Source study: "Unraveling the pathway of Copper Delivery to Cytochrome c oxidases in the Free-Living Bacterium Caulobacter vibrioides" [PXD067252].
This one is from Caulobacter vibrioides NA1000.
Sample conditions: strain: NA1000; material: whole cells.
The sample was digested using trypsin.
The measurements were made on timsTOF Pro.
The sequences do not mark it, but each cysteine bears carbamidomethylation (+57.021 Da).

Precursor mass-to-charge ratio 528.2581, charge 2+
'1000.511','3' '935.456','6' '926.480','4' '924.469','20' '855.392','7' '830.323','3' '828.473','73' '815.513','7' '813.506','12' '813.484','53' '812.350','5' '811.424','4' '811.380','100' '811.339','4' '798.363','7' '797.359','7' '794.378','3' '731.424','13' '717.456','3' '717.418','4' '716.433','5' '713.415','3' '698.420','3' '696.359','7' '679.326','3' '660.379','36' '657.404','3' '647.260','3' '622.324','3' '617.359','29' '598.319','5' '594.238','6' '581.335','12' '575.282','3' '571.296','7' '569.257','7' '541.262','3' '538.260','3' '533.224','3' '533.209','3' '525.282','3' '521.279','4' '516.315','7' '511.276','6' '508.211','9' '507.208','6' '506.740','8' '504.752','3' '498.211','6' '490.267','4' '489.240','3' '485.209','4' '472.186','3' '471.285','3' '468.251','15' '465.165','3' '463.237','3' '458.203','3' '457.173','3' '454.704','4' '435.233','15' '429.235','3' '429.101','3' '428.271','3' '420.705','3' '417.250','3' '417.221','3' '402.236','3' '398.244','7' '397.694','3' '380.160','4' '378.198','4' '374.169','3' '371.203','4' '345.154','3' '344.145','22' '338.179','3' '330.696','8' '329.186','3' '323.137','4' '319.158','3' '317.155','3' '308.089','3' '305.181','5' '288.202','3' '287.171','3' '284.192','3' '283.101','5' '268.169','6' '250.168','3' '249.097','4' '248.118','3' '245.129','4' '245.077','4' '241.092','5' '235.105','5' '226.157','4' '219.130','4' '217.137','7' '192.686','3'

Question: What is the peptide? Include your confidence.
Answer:
  MIDDLYSAK	0.99

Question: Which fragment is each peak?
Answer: 217.137 [a2], 245.129 [b2], 287.171 [y3-H2O], 305.181 [y3], 344.145 [int IDD], 457.173 [b4-H2O], 468.251 [y4], 507.208 [int DDLY], 581.335 [y5], 679.326 [y6-NH3], 696.359 [y6], 811.380 [y7], 924.469 [y8]
Further peaks fit a co-eluting peptide: DQPVTVELR (2+, m/z 528.79): 288.202 [y2], 417.250 [y3], 516.315 [y4], 541.262 [b5], 617.359 [y5], 716.433 [y6], 813.484 [y7]